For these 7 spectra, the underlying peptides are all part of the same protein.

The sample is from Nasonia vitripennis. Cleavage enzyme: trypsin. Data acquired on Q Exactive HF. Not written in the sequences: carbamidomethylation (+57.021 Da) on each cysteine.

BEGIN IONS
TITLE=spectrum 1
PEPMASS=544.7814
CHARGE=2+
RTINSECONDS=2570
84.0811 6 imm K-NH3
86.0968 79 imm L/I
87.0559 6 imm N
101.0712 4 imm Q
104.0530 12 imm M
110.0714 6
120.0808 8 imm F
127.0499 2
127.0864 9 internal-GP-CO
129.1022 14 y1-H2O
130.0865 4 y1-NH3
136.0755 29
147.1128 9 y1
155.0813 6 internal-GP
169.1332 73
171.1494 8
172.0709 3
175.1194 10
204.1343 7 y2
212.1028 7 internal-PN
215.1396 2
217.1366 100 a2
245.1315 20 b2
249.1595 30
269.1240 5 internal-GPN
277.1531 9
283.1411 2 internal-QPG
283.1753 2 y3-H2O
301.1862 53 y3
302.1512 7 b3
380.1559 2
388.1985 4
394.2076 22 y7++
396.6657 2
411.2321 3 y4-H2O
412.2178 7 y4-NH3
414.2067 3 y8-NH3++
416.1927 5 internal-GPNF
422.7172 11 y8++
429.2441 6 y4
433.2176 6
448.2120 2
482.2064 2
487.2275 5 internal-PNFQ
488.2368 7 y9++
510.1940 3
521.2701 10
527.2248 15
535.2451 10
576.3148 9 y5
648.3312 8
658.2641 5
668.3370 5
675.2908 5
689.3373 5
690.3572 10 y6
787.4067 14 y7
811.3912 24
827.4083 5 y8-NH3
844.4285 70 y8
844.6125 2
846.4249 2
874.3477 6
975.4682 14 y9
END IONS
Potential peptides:
  IMGPNFQPGK (confident, 99%)
Apparently also in the isolation window: YIYLSGTDR (2+, m/z 544.27): y1 175.1194, b2 277.1531, y4 448.2120, y5 535.2451, y6 648.3312, y7 811.3912

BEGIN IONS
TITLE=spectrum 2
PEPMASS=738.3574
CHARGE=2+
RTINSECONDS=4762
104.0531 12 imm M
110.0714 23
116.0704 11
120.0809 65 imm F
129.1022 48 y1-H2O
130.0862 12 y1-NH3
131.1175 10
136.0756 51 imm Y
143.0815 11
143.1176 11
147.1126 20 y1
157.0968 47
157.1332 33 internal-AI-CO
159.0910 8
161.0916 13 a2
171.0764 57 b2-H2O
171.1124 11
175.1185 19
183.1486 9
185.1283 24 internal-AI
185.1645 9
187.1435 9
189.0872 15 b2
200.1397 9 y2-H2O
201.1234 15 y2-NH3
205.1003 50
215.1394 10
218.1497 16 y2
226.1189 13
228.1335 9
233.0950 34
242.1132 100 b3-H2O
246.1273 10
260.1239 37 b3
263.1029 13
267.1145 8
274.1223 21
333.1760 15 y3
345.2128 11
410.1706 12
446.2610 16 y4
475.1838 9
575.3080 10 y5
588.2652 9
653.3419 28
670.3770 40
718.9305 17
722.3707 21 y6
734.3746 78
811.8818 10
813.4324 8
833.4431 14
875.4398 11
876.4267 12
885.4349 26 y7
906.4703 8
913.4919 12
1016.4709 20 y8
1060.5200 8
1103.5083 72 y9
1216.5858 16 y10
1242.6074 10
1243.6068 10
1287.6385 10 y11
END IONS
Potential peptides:
  STAISMYFELDAK (confident, 99%)

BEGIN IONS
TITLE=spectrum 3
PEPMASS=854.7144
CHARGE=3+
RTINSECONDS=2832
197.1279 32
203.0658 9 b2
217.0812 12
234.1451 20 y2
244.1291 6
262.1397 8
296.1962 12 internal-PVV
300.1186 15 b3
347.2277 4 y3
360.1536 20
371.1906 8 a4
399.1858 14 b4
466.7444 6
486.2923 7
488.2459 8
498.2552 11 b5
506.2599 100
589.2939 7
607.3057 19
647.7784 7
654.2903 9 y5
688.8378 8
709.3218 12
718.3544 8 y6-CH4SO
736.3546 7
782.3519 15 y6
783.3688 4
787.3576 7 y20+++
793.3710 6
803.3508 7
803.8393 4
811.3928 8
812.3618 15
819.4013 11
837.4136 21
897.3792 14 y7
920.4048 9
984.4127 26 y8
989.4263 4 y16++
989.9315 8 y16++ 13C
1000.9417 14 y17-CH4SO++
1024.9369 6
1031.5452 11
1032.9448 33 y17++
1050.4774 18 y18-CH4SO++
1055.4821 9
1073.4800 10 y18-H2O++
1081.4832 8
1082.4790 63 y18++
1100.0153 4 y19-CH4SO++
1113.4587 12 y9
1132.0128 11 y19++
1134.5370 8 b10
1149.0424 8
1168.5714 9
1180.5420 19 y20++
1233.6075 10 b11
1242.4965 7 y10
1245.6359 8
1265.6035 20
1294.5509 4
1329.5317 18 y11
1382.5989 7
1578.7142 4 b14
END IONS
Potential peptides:
  SDPVVSYRETVSEESDQM(+15.99)CLSK (confident, 99%)

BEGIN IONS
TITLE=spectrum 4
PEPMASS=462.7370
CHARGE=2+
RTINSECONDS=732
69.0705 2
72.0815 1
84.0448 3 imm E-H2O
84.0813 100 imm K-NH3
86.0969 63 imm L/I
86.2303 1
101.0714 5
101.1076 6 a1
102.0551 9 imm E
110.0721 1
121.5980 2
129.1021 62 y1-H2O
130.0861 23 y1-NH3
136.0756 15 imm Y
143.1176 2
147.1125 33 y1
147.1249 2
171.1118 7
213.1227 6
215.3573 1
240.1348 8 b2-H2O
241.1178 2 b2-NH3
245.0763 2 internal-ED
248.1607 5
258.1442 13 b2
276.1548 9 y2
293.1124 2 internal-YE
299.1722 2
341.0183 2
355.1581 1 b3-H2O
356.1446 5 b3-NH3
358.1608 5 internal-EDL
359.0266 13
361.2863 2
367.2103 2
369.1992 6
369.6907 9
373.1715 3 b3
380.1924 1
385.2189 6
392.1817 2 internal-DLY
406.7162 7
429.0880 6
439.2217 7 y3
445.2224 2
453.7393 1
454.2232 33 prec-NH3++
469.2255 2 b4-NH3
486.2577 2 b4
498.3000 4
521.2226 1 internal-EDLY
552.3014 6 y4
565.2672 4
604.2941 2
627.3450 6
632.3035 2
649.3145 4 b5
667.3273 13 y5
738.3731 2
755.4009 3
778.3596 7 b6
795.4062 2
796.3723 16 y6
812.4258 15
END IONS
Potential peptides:
  KEDLYEK (confident, 99%)
Apparently also in the isolation window: IGQEIHTK (2+, m/z 463.26): b2 171.1118, y2 248.1607, b3 299.1722, y3 385.2189, y4 498.3000, y5 627.3450, y6 755.4009, y7 812.4258

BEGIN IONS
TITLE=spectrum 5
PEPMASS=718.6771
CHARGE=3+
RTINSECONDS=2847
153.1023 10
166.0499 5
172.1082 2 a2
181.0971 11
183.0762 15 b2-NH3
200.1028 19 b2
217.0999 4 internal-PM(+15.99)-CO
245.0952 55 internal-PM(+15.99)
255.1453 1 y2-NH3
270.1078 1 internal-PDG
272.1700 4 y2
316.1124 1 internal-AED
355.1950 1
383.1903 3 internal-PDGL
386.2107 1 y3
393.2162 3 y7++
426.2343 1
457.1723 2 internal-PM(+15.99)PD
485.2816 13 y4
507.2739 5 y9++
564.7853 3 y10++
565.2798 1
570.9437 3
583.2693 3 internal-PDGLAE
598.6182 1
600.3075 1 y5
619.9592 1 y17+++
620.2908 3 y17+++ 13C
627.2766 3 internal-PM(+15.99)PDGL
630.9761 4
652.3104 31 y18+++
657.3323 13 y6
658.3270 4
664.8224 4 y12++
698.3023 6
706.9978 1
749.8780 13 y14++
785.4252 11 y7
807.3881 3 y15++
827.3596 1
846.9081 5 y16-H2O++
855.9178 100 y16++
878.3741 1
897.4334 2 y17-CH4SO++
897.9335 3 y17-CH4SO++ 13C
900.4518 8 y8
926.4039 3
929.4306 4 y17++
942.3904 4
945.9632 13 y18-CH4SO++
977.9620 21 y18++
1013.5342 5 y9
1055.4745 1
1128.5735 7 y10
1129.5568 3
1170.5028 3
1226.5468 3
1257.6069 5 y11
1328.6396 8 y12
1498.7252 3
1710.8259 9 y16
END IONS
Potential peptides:
  AQPM(+15.99)PDGLAEDIDKGDVNPR (confident, 99%)

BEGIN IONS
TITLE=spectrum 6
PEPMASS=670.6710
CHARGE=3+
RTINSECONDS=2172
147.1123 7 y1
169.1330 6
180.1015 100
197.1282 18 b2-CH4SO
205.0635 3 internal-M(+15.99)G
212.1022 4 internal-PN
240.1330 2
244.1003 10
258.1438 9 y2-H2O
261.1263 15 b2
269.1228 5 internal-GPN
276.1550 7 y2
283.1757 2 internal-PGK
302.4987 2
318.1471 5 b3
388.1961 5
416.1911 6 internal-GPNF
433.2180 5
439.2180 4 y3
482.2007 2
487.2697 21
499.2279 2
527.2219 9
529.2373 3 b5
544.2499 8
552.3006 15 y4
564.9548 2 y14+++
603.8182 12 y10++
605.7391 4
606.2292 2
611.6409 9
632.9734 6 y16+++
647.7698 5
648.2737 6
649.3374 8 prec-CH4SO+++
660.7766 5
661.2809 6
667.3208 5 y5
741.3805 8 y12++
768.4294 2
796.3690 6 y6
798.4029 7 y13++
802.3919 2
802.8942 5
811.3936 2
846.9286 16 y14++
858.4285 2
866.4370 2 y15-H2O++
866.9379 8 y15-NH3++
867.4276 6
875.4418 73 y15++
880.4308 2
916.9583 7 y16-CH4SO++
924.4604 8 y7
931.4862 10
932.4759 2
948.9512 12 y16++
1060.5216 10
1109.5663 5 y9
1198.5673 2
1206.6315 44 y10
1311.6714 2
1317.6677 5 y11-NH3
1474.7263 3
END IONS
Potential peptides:
  IM(+15.99)GPNFQPGKKEDLYEK (confident, 99%)

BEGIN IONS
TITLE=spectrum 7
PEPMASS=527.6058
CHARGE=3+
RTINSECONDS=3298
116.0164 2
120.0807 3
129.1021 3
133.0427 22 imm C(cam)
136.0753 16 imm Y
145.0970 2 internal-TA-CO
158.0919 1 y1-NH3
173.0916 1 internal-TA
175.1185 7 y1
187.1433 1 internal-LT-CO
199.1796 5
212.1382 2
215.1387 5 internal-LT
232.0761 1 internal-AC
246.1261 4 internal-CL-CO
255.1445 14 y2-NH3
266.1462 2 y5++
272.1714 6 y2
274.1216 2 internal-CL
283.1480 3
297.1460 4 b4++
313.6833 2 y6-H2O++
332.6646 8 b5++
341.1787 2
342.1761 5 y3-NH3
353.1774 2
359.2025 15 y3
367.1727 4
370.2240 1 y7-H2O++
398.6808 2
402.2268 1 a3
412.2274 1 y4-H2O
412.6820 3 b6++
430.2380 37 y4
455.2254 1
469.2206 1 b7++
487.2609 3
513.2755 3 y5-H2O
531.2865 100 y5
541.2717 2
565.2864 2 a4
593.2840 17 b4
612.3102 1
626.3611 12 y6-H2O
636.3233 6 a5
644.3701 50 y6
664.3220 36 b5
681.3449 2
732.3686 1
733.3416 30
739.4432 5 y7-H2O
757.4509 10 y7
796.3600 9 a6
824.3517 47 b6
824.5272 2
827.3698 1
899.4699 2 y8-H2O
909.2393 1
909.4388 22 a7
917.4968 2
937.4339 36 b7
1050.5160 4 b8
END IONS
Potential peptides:
  RCLYACLLTASPR (confident, 99%)

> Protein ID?
Tr-type G domain-containing protein (A0A7M7G7I0).

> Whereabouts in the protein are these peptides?
STAISMYFELDAK (72-84), IMGPNFQPGK (415-424), IMGPNFQPGKKEDLYEK (415-431), KEDLYEK (425-431), SDPVVSYRETVSEESDQMCLSK (559-580), AQPMPDGLAEDIDKGDVNPR (592-611), RCLYACLLTASPR (713-725).

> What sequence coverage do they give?
Coverage = 85/844 residues = 10%.